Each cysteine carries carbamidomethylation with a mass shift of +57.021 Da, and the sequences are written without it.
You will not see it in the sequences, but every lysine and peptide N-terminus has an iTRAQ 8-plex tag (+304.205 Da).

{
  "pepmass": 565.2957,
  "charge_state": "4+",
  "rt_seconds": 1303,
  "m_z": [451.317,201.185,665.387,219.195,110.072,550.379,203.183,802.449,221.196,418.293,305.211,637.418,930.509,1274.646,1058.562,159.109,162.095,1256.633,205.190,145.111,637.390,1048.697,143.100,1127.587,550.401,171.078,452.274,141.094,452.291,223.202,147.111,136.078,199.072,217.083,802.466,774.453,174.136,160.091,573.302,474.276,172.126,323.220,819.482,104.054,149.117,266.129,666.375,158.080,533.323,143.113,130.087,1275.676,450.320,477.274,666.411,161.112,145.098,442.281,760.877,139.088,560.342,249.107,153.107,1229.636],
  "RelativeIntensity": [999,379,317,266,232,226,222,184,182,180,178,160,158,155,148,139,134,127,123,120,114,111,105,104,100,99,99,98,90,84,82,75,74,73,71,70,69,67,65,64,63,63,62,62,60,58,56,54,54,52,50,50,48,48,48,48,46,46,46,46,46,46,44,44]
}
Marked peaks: imm(M) at 104.054 | imm(H) at 110.072 | int. SE-H2O at 199.072 | int. SE at 217.083 | cleaved tag at 305.211 | y1 at 451.317 | b1 at 452.274 | y2 at 550.379 | b7++ at 573.302 | a3 at 637.390 | y3 at 637.418 | b3 at 665.387 | a4 at 774.453 | b4 at 802.449 | b5 at 930.509 | b6 at 1058.562 | b7-H2O at 1127.587 | b8-H2O at 1256.633 | b8 at 1274.646
First choice: FNVHQQSEMDTSVK
Certainty: secure, 99%
Modified residues: only the fixed ones | Molecular formula: C83[13C]14H156N26[15N]2O31S | Error: -3.8 ppm | Intensity explained: 47% | Bond coverage: 10 of 13 | From protein: Integrin subunit alpha V (ITGAV, A0ABI7YCS4) | Protein positions: 728-741 | Order taken from the database: N2-V3, M9-T11

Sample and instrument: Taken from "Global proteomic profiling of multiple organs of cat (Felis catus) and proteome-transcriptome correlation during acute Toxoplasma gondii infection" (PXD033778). The sample originates from Felis catus. Sample conditions: time: 7 days post-infection. The protease here was trypsin. Run on TripleTOF 5600.